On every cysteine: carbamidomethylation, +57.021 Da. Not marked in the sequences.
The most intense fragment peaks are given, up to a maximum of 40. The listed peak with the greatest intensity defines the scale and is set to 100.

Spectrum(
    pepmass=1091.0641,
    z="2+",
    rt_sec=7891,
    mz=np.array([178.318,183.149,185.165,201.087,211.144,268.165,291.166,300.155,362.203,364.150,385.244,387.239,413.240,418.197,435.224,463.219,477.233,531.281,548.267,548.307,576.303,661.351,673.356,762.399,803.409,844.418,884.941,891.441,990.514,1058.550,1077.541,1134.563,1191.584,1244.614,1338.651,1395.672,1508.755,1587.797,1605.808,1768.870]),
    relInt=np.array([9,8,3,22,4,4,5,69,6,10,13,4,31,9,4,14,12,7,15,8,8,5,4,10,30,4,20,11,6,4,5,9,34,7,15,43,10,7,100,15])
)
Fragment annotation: PI-28 internal (183.15), b_2 (201.09), PI internal (211.14), PIG internal (268.17), y_3 (291.17), b_3 (300.16), y_4 (362.20), a_4 (385.24), b_4 (413.24), y_5 (477.23), y_6 (548.27), a_5 (548.31), b_5 (576.30), y_7 (661.35), b_6 (673.36), y_8 (762.40), y_17^2 (803.41), y_18^2 (884.94), y_9 (891.44), y_11 (1077.54), y_12 (1134.56), y_14 (1338.65), y_15 (1395.67), y_16 (1508.76), y_17-18 (1587.80), y_17 (1605.81), y_18 (1768.87)
Sequence: AEVIYPIGFGGSVETLADASGK (0.45); AEVIYPIGFGGSVETIADASGK (0.45)
The sequence fits with Ile and with Leu.

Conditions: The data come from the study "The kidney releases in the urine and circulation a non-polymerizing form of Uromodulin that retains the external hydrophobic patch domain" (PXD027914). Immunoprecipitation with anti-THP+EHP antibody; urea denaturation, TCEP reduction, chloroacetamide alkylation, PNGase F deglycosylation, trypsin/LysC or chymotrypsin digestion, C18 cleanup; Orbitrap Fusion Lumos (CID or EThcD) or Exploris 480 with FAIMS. The sample: organism: Homo sapiens; method: Orbitrap Fusion Lumos, trypsin digest, EThcD. The sample was digested using trypsin. Fragmentation used: HCD.